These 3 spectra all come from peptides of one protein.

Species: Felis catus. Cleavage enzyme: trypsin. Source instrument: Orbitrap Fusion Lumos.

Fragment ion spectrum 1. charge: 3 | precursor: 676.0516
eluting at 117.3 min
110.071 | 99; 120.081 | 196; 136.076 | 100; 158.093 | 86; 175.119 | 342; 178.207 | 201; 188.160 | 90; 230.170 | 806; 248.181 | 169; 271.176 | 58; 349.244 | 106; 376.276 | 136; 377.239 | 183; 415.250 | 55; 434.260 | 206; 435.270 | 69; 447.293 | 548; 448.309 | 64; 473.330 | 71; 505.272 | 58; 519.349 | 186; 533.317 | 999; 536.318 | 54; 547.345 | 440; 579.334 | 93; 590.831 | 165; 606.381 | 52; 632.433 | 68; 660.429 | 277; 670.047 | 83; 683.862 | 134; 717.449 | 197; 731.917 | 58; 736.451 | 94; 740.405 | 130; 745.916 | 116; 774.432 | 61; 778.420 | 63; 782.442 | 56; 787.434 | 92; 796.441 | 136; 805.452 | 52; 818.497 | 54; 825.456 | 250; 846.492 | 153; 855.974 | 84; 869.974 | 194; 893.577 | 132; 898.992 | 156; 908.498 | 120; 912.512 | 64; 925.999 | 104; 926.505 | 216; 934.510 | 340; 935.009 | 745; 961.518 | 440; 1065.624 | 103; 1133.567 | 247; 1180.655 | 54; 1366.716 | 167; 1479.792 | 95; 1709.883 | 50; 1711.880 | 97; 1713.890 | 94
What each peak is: 120.081 immonium F | 158.093 y1-17 | 175.119 y1 | 230.170 tag ion | 271.176 y2-17 | 349.244 a1 | 377.239 b1 | 434.260 b2 | 435.270 y3 | 447.293 y5(2+) | 519.349 a3 | 533.317 y7(2+) | 536.318 y4 | 547.345 b3 | 590.831 y8(2+) | 606.381 internal-K(tmt)TF | 632.433 a4 | 660.429 b4 | 670.047 prec-18(3+) | 683.862 y10(2+) | 717.449 b5 | 740.405 y11(2+) | 745.916 b10(2+) | 787.434 b11-18(2+) | 796.441 b11(2+) | 818.497 a6 | 825.456 y13(2+) | 846.492 b6 | 869.974 b12(2+) | 893.577 y5 | 961.518 b7 | 1065.624 y7 | 1133.567 b9 | 1180.655 y8 | 1366.716 y10 | 1479.792 y11
Top hit: (tmt)-FGLLGEDGDK(tmt)TFLR, 99%

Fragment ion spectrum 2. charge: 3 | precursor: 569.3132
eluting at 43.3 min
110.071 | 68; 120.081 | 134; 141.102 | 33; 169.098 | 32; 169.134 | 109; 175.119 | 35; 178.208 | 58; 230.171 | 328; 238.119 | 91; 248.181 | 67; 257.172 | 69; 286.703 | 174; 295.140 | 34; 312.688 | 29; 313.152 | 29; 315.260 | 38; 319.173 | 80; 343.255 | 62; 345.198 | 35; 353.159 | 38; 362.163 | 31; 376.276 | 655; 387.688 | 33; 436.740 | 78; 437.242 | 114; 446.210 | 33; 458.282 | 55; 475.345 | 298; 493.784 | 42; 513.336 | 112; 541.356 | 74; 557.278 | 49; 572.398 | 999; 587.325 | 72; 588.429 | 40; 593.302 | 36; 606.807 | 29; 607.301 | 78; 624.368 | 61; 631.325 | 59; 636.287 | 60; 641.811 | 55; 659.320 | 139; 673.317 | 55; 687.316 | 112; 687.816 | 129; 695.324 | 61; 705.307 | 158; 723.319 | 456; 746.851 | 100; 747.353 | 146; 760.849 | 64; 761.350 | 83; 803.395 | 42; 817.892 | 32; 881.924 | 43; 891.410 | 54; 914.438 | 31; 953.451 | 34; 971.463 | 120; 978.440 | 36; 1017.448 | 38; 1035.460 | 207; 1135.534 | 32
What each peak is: 141.102 internal-PA-28 | 169.098 internal-PA | 230.171 tag ion | 286.703 y3(2+) | 313.152 internal-GSPA | 345.198 b1 | 376.276 y1 | 475.345 y2 | 572.398 y3 | 636.287 b4 | 659.320 b5-64 | 695.324 a5 | 705.307 b5-18 | 723.319 b5 | 891.410 b7 | 914.438 b8-64 | 971.463 b9-64 | 978.440 b8 | 1017.448 b9-18 | 1035.460 b9
Top hit: (tmt)-DM(ox)SGSPASGVPVK(tmt), 99%

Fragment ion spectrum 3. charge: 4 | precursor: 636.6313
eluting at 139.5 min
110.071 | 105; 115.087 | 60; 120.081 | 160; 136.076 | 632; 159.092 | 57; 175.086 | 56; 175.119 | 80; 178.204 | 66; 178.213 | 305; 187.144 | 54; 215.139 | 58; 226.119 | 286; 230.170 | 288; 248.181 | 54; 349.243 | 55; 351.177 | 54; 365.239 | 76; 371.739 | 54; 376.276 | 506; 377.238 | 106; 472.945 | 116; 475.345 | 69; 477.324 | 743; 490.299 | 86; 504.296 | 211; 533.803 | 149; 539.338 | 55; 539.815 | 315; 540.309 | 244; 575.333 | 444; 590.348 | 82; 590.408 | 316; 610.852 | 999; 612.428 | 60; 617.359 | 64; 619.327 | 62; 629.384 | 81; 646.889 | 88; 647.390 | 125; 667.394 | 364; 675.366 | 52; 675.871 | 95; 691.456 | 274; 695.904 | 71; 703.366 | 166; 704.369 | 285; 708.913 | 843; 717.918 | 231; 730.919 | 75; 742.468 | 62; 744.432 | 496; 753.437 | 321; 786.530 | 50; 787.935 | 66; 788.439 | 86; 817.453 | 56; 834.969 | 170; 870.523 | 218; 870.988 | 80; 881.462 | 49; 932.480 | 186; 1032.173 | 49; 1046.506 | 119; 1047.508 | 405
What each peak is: 110.071 immonium H | 136.076 immonium Y | 187.144 internal-IT-28 | 215.139 internal-IT | 230.170 tag ion | 351.177 internal-AHAA | 376.276 y1 | 477.324 y2 | 504.296 b9(2+) | 539.815 b10(2+) | 575.333 b11(2+) | 590.408 y3 | 610.852 b12(2+) | 629.384 b5 | 667.394 b13(2+) | 691.456 y4 | 708.913 b14-18(2+) | 717.918 b14(2+) | 742.468 b6 | 744.432 b15-18(2+) | 753.437 b15(2+) | 786.530 y5-18 | 834.969 b16(2+) | 870.523 b8
Top hit: (tmt)-ASAGILGAHAAAITAYALTLTK(tmt), 99%

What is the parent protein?
C4a anaphylatoxin (A0ABI7YU38).